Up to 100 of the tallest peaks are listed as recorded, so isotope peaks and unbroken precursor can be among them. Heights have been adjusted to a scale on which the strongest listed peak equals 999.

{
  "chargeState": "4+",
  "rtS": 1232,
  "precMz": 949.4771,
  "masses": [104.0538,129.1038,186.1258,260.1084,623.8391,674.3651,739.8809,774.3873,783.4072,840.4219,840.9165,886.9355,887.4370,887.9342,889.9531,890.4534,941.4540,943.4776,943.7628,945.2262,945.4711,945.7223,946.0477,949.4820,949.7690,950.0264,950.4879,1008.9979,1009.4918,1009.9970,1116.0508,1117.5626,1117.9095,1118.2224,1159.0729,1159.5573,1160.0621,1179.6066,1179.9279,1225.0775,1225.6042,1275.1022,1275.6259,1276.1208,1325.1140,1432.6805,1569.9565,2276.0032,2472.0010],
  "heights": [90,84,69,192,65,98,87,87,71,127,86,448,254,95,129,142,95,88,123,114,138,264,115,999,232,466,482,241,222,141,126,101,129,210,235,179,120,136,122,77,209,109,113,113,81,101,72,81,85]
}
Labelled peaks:
1225.6042: y12
886.9355: y17^2
943.4776: y18^2
1008.9979: y19^2
1159.0729: y22^2
1117.5626: y31^3
260.1084: b2
623.8391: b11^2
674.3651: b12^2
739.8809: b13^2
783.4072: b14^2
840.4219: b15^2
889.9531: b16^2
129.1038: y1-18
945.2262: precursor-17^4
949.4820: precursor^4
186.1258: internal GK
104.0538: M immonium
840.9165: b15^2+i
887.4370: y17^2+i
887.9342: y17^2+2i
890.4534: b16^2+i
945.4711: precursor-17^4+i
945.7223: precursor-17^4+2i
1009.4918: y19^2+i
1009.9970: y19^2+2i
Peptide candidates:
1. MQGKPVKYSQVTMSNVMLPQHANPSGNVHGGEIMK	90%
Mods: none | Elemental formula: C162H264N48O49S4 | Precursor mass error: +7.1 ppm | Source protein: Acyl-CoA hydrolase (DEACI_0894, A0A8S0WEL1) | Position in protein: 1-35 | Organism: Acididesulfobacillus acetoxydans

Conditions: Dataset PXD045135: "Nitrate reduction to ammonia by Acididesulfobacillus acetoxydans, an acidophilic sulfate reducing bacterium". The sample was obtained from Acididesulfobacillus acetoxydans. Sample details: strain: DSM 29876; material: cells; medium: anoxic basal medium with glycerol and yeast extract; time: mid-exponential phase; treatment: nitrate as electron acceptor (20 mM nitrate). Digestion was done with trypsin. Instrument and fragmentation method: Orbitrap Exploris 480, HCD.